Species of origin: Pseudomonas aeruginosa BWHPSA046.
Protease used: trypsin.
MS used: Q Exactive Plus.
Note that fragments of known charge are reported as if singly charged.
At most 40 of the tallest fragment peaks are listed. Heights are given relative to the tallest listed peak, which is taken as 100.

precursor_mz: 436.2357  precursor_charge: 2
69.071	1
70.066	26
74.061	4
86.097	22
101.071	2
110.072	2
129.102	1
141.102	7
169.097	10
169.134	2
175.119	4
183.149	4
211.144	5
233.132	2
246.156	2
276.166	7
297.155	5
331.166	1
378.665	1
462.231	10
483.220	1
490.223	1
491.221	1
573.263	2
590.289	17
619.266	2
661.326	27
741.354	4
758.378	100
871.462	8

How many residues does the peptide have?
8 residues in total.

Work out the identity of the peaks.
- y1 +R, 175.119
- y2 +T, 276.166
- y4 +GE, 462.231
- y5 +Q, 590.289
- y6 +A, 661.326
- y6^2, 331.166
- y7 +P, 758.378
- b2 +IP, 211.144
- y5-NH3, 573.263
- y7-NH3, 741.354
- a2, 183.149
- parent, 871.462
- PA-CO internal, 141.102
- PA internal, 169.097
- PAQ internal, 297.155
- PAQGE internal, 483.220
- P immonium, 70.066
- T immonium, 74.061
- L/I immonium, 86.097
- Q immonium, 101.071

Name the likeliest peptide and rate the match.
#1 IPAQGETR - 99%

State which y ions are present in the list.
y1, y2, y4, y5, y6 and y7.

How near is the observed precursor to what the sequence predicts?
The error is +1.1 ppm relative to the theoretical m/z of 436.2352.